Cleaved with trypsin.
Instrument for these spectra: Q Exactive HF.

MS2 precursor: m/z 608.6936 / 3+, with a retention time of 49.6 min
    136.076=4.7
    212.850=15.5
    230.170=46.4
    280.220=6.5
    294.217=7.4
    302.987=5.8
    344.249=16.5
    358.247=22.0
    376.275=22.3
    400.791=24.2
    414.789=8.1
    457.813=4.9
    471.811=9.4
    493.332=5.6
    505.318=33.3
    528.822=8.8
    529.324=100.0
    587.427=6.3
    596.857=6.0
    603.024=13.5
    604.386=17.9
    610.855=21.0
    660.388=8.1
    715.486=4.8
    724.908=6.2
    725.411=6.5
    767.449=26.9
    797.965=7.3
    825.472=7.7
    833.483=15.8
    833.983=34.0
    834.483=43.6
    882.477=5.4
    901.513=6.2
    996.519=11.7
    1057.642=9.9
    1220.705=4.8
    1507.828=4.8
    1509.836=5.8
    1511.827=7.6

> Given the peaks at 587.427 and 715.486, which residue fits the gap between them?
The interval measures 128.059 and matches glutamine (Q), residue mass 128.059.

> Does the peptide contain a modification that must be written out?
Yes. Modification entry: a TMT 6/10/11-plex tag on the N-terminus, a TMT 6/10/11-plex tag on K1 and a TMT 6/10/11-plex tag on K9.

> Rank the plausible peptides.
(tmt)-K(tmt)QINDYVEK(tmt) [very strong]

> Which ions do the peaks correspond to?
- b5++, 529.32
- tag ion, 230.17
- y2, 505.32
- y4, 767.45
- y1, 376.28
- b2++, 358.25
- b6++, 610.86
- y3, 604.39
- precursor-NH3+++, 603.02
- y6, 996.52
- b5, 1057.64
- b4++, 471.81
- b3++, 414.79
- b7++, 660.39
- b1++, 294.22
- b8++ M+1, 725.41
- b1, 587.43
- b8++, 724.91
- y5, 882.48
- b2, 715.49
- b6, 1220.71
- imm(Y), 136.08

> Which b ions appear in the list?
b1, b2, b3, b4, b5, b6, b7 and b8.

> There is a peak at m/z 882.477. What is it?
The peak at m/z 882.477 is y5: the last 5 residues (DYVEK), charge 1+.

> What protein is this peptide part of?
Alpha-1-antiproteinase 2 (P38029), residues 182 to 190 (shared; other genes: 12).

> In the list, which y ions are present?
y1, y2, y3, y4, y5 and y6.